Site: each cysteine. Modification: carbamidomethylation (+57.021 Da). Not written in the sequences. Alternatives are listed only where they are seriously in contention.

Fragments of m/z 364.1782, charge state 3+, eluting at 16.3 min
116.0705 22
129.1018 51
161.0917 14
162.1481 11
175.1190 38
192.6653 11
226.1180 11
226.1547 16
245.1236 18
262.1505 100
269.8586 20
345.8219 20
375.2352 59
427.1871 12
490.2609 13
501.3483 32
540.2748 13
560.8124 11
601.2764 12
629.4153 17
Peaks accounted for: y1 +R at 175.1190, y2 +S at 262.1505, y3 +I at 375.2352, y4 +D at 490.2609, b2 +PK at 226.1547, y2-NH3 at 245.1236
Plausible peptides:
1) PKMDEDISR, confident, 99%
Mods: none
Chemical formula: C44H75N13O17S
Intensity explained: 49%
Bonds covered: 5 of 8
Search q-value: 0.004
Measured neutral mass: 1089.513 Da
Cleavage: one end was not made by the enzyme
Order not fixed by the main ion series: P1-K2, M3-E5

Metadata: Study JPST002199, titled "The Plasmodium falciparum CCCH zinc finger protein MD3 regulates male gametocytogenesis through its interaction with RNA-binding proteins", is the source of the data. The study asks how the CCCH zinc finger protein MD3 controls male gametocyte development in Plasmodium falciparum. Proximity labelling (BioID) of MD3 in gametocytes, followed by mass spectrometry of the biotinylated proteins, was used to map its interaction network. Conditions of this sample: organism: Plasmodium falciparum. The digest was prepared with trypsin. Fragmentation by HCD.